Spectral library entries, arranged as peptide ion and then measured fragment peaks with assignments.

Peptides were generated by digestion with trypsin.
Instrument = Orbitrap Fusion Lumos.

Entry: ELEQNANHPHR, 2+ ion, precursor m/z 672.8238
101.071 3 Q immonium
102.055 9 a(1)
110.071 4 H immonium
112.087 2 R-17 immonium
120.995 1
129.065 4
129.101 1
133.301 1
138.055 1
143.759 1
147.076 2
157.108 1 y(1)-18
166.059 1
175.119 31 y(1)
176.119 1
178.189 3
186.086 1 int(NA)
197.128 11
197.897 1
206.369 1
210.981 1
215.138 38 a(2)
225.099 1
225.123 10 b(2)-18
235.117 3 int(HP)
240.096 6 int(EQ-18)
243.109 2 int(QN)
243.133 13 b(2)
252.145 2
258.107 6 int(EQ)
312.176 12 y(2)
337.115 2
354.170 9
371.192 2 int(LEQ)
372.179 3 b(3)
391.219 3 y(3)-18
392.207 7 y(3)-17
409.230 100 y(3)
443.182 2
464.219 2
470.215 3
478.233 5
482.223 2 b(4)-18
484.536 1
487.237 3 y(8)^2+
492.729 2
526.234 2
528.269 2
529.270 2
533.239 2
542.756 5 y(9)-18^2+
546.289 25 y(4)
557.247 3
596.264 2 b(5)-18
599.793 2 y(10)-17^2+
608.298 4 y(10)^2+
608.808 3
613.787 2
614.276 3 b(5)
626.279 3
643.303 5 y(5)-17
649.281 2
656.300 4
660.332 17 y(5)
667.297 9 b(6)-18
677.252 2
685.305 2
695.296 2
731.368 27 y(6)
782.332 2 b(7)-17
828.385 5 y(7)-17
845.410 51 y(7)
874.401 5
891.410 4
892.424 3
901.385 2
909.429 2
918.400 2 b(8)-18
919.399 5
936.421 8 b(8)
939.412 2
955.465 2
956.446 17 y(8)-17
956.453 6
957.437 3
973.469 28 y(8)
1067.473 10
1085.485 17 y(9)-17
1102.509 46 y(9)
1292.574 4
1309.603 13
1326.621 36
1344.631 45 precursor
Match probability: 0.99

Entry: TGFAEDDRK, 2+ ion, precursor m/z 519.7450
102.054 3 E immonium
105.065 2
110.070 1
112.086 1 R-17 immonium
113.070 1
120.081 74 F immonium
129.102 40 y(1)-18
131.081 8 a(2)
136.075 2
139.087 1
147.113 4 y(1)
148.149 2
158.091 2
159.076 15 b(2)
173.091 1 int(AE-28)
173.129 5
175.119 16
177.102 9 int(GF-28)
178.214 1
187.089 1
191.118 7 int(FA-28)
195.112 2
201.086 2 int(AE)
205.097 6 int(GF)
216.097 4
219.112 7 int(FA)
222.123 6
231.116 4
240.134 18
261.122 5
262.141 8
272.170 3
286.145 4
288.159 7
290.145 4
303.176 6
303.213 15 y(2)
306.144 20 b(3)
322.653 2 y(5)-18^2+
331.655 2 y(5)^2+
351.164 6
369.175 6
370.686 2
374.139 2
377.181 2 b(4)
387.189 3
405.172 4
418.240 23 y(3)
419.189 1
422.167 2
433.218 1
434.223 1
446.220 2
450.244 13
476.216 29
478.161 2
499.219 2
501.247 3
501.741 2
502.225 6
522.285 16
533.267 17 y(4)
534.199 5
551.211 1
587.242 3
605.251 11
632.307 1
633.316 2
644.297 7 y(5)-18
650.325 11
651.326 23
662.309 48 y(5)
697.319 1
711.243 3
715.331 7 y(6)-18
717.317 1
733.346 100 y(6)
743.344 1
744.343 1
752.321 4
761.352 1
762.357 9
779.366 14
780.368 57
809.337 1
824.326 6
862.393 1
880.414 46 y(7)
908.464 9
910.389 2
937.434 31 y(8)
1019.489 25
1037.487 26
Match probability: 0.99

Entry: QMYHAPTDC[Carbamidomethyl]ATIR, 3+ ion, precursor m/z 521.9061
101.071 26 a(1)
110.071 7 H immonium
120.081 100
129.102 5
130.086 3
133.043 7 C(cam) immonium
136.076 10 Y immonium
145.097 15
147.113 8
167.081 6
171.112 3
173.092 6
175.119 10 y(1)
177.102 13
183.113 5
184.108 3
186.087 7
200.139 6
205.097 21
209.103 4
214.101 2
218.150 22
222.123 8
228.135 2
231.097 2
242.096 4 b(2)-18
263.138 3
265.117 3
273.134 3
285.155 4
288.202 6 y(2)
301.129 11
305.160 5
310.662 2 y(5)^2+
314.134 3 int(PTD)
329.182 8
333.155 40
347.192 10
372.166 6 int(YHA)
376.150 3
387.202 3
389.250 27 y(3)
394.159 4
402.199 4
404.228 6
405.159 4 b(3)-18
406.675 2 b(7)-17^2+
432.228 3
448.240 30
457.202 2
458.221 4 y(8)-18^2+
460.287 27 y(4)
465.195 4
475.217 3
485.292 3
514.222 13
515.207 7
515.904 3 precursor-18^3+
542.216 23 b(4)-18
543.203 23 b(4)-17
550.261 3
584.359 4
586.247 6
593.292 6
603.280 6
611.303 84
613.252 14 b(5)-18
614.239 34 b(5)-17
620.318 33 y(5)
631.264 3 b(5)
692.355 3
710.372 70
717.324 3
735.343 26 y(6)
754.466 2
766.328 6
794.329 9
812.336 3 b(7)-17
818.381 3 y(7)-18
820.418 32
821.404 17
834.398 4
836.391 17 y(7)
838.429 24
846.377 3
860.419 3
869.491 11
870.494 14
878.424 20
895.450 73
915.432 4 y(8)-18
926.379 8 b(8)-18
927.368 8 b(8)-17
933.445 46 y(8)
978.370 2
996.385 3
1004.482 10 y(9)
1025.501 3
1527.676 6
1546.687 7
Match probability: 0.99